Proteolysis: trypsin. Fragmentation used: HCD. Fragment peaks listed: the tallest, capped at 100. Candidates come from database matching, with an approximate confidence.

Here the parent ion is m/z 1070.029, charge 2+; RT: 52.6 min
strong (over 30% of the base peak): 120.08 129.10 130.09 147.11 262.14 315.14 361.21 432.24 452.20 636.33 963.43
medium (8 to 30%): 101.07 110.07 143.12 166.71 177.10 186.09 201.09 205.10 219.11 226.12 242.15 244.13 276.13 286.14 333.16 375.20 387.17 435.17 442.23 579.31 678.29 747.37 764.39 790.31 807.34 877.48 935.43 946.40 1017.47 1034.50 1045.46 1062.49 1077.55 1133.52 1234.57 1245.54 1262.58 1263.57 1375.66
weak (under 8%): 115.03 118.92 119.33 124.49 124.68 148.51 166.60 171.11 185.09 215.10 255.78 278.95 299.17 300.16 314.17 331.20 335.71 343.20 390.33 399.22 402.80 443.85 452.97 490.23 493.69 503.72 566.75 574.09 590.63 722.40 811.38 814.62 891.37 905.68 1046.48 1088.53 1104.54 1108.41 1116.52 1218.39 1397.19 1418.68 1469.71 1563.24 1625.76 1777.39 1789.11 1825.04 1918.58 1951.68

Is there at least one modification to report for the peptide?
The answer is yes: carbamylation on the N-terminus.

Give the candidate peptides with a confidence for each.
[Carbamyl]-DRHPEEGVVAELQGFAVDK
Certainty: 99%

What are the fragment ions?
101.07 imm. Q | 110.07 imm. H | 120.08 imm. F | 129.10 y1-H2O | 130.09 y1-NH3 | 143.12 int VA-CO | 147.11 y1 | 171.11 int VA | 177.10 int GF-CO | 186.09 int QG | 201.09 int AE | 205.10 int GF | 215.10 int VD | 219.11 int FA | 242.15 int LQ | 244.13 y2-H2O | 262.14 y2 | 276.13 int GFA | 286.14 int EGV | 299.17 int LQG | 300.16 int VAE | 314.17 int AEL | 315.14 b2 | 333.16 int QGF | 343.20 y3-H2O | 361.21 y3 | 375.20 int GFAV | 399.22 int VVAE | 432.24 y4 | 435.17 b3-NH3 | 442.23 int AELQ | 452.20 b3 | 579.31 y5 | 636.33 y6 | 678.29 b5 | 747.37 y7-NH3 | 764.39 y7 | 790.31 b6-NH3 | 807.34 b6 | 877.48 y8 | 935.43 a8 | 946.40 b8-NH3 | 963.43 b8 | 1034.50 a9 | 1045.46 b9-NH3 | 1062.49 b9 | 1077.55 y10 | 1133.52 b10 | 1234.57 a11 | 1245.54 b11-NH3 | 1262.58 b11 | 1263.57 b11 M+1 | 1375.66 b12

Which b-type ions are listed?
b2, b3, b5, b6, b8, b9, b10, b11 and b12.

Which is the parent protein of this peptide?
CKLF-like MARVEL transmembrane domain-containing protein 5 (CMTM5, Q96DZ9), residues 9 to 27.